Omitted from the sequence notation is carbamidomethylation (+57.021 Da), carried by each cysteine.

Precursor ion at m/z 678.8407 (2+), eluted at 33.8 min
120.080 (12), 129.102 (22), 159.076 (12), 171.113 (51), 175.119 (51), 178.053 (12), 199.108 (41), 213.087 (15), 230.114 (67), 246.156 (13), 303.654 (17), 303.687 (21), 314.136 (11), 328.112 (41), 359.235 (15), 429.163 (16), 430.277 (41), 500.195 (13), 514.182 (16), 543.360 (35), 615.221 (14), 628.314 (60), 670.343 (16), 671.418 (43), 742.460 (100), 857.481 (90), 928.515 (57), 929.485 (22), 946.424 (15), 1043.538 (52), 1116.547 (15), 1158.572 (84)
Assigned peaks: 171.113 a2+; 175.119 y1+; 199.108 b2+; 213.087 int. PD; 246.156 y2+; 314.136 b3+; 328.112 int. PDD; 359.235 y3+; 429.163 b4+; 430.277 y4+; 500.195 b5+; 543.360 y5+; 615.221 b6+; 628.314 y12++; 671.418 y6+; 742.460 y7+; 857.481 y8+; 928.515 y9+; 1043.538 y10+; 1158.572 y11+
Peptide matches: {"TPDDADAQLALAR": 0.99}
Intensity explained: 77% | Backbone bonds with an ion: 12 of 12

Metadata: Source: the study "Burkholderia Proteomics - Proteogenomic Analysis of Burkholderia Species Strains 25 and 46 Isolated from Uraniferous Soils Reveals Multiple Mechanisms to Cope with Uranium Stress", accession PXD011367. The biological material was derived from Burkholderia sp. H5.7(2011). Sample conditions: strain: SRS-46; genome: SAMN08567954; material: cells; treatment: uranyl nitrate; dose: 1000 µM uranium; time: 1 day; medium: 4 M medium with 0.04% yeast extract. Proteolysis was carried out with trypsin. Measurements were performed with Q Exactive as the instrument.